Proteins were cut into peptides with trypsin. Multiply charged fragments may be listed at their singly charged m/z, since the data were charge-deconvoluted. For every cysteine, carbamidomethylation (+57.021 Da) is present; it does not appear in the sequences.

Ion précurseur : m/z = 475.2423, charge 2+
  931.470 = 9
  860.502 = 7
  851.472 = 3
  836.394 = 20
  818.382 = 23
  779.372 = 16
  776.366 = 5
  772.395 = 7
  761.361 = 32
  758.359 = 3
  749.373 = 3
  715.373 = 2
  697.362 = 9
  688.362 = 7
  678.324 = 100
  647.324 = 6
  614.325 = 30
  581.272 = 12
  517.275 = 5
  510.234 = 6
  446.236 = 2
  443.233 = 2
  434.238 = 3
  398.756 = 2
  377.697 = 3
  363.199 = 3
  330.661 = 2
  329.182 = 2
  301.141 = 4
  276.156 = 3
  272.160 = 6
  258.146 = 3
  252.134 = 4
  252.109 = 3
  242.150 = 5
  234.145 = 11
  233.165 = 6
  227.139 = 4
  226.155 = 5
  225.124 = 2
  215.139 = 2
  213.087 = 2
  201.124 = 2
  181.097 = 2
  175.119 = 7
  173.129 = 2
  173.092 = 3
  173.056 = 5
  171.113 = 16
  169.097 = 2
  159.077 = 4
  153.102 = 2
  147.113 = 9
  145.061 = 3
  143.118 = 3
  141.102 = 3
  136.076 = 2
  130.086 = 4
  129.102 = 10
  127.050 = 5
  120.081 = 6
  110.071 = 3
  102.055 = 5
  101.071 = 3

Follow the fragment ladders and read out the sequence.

The precursor is at m/z 475.2423, its charge is 2+, and its neutral mass is 948.470 Da.

y series read C-terminus first; origin at water plus a proton (19.018):
y1 175.119: +156.101 = R
y3 363.199: +188.080 = a gap consistent with G + M, or S + T
y4 510.234: +147.035 = M(+15.99)
y5 581.272: +71.038 = A
y6 678.324: +97.052 = P
y7 779.372: +101.048 = T
y8 836.394: +57.022 = G
Last y ion to MH+: 113.08 = L/I

Stepping through the b ions from the N-terminus, beginning from a proton (1.007):
b2 171.113: +170.106 = a gap consistent with A + V, or G + L/I
b3 272.160: +101.047 = T

Putting the steps together: LGTPAM(+15.99)[188.080]R. This is not a full sequence. I and L are not distinguished.

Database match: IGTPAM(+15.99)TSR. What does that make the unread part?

TS accounts for the 188.080 gap (calc. 188.080).
Calculated mass 948.470 Da; observed 948.470 Da.

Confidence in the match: very strong, 99%
Fragment matches:
- PA-CO internal, 141.102
- a2, 143.118
- b2-H2O, 153.102
- GT internal, 159.077
- PA internal, 169.097
- b2, 171.113
- y1, 175.119
- b3, 272.160
- y6-H2O 2+, 330.661
- y3, 363.199
- y4-CH4SO, 446.236
- y4, 510.234
- y5-CH4SO, 517.275
- y5, 581.272
- y6-CH4SO, 614.325
- y6, 678.324
- y7-CH4SO, 715.373
- y7-H2O, 761.361
- y8-CH4SO, 772.395
- y7, 779.372
- y8-H2O, 818.382
- y8, 836.394